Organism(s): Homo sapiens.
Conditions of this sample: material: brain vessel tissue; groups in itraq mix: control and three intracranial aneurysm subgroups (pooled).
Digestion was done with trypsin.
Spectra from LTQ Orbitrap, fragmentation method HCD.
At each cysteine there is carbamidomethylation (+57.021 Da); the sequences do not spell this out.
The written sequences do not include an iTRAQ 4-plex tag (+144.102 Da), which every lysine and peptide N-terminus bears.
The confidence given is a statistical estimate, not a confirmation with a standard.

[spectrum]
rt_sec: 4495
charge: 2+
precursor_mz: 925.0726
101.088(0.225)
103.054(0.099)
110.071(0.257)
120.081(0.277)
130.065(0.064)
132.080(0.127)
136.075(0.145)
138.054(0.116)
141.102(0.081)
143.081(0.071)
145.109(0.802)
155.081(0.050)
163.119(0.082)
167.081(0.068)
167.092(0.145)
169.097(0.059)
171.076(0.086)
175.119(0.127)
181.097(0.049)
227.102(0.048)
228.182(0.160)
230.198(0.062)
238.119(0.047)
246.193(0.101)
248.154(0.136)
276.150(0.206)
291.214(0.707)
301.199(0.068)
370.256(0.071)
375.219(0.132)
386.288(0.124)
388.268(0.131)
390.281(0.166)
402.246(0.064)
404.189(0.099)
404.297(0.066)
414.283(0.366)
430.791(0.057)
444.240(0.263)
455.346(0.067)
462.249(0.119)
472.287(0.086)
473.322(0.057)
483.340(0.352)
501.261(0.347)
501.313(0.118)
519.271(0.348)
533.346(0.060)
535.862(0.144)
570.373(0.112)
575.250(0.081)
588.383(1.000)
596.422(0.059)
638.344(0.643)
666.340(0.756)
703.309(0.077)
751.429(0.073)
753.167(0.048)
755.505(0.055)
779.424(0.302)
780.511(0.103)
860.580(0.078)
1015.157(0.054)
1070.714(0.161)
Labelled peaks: 291.214 (y1); 390.281 (y2); 588.383 (y4); 860.580 (y5); 1070.714 (y7); 535.862 (y7^2); 276.150 (b1); 375.219 (b2); 462.249 (b3); 519.271 (b4); 666.340 (b5); 779.424 (b6); 473.322 (y3-18); 570.373 (y4-18); 444.240 (b3-18); 501.261 (b4-18); 248.154 (a1); 638.344 (a5); 751.429 (a6); 370.256 (KP internal); 386.288 (LK internal); 483.340 (PLK internal); 596.422 (IPLK internal); 780.511 (PLKPTV internal); 120.081 (imm F); 145.109 (cleaved tag)
Candidate peptides:
1. MVSGFIPLKPTVK (prob. 99%)
Molecular formula: C79[13C]9H149N18[15N]3O19S; Calculated monoisotopic mass: 1848.1272 Da; Intensity explained: 67%; Measured neutral mass: 1848.131 Da; Order not shown by the fragments: P7-L8, P10-T11